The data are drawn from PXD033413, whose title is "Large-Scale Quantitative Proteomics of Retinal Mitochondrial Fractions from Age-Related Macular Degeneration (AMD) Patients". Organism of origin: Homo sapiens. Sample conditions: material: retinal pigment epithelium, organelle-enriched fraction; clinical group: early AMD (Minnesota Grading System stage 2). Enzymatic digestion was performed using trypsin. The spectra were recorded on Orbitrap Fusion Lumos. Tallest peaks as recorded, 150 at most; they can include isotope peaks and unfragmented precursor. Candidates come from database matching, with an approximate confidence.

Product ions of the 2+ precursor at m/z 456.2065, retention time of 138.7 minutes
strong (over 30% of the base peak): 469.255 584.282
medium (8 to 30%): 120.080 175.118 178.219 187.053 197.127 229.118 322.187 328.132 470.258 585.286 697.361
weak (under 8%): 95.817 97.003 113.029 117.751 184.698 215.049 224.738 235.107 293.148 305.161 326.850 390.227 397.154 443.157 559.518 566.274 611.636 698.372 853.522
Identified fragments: 175.118 -> y1+ +R | 322.187 -> y2+ +F | 469.255 -> y3+ +F | 584.282 -> y4+ +D | 697.361 -> y5+ +L | 215.049 -> b2+ +C[+39.9949]A | 328.132 -> b3+ +L | 443.157 -> b4+ +D | 305.161 -> y2-NH3+ | 566.274 -> y4-H2O+ | 187.053 -> a2+ | 229.118 -> int. LD | 120.080 -> F immonium | 470.258 -> y3+ 13C | 585.286 -> y4+ 13C
Call: C[+39.9949]ALDFFR (confidence 75%)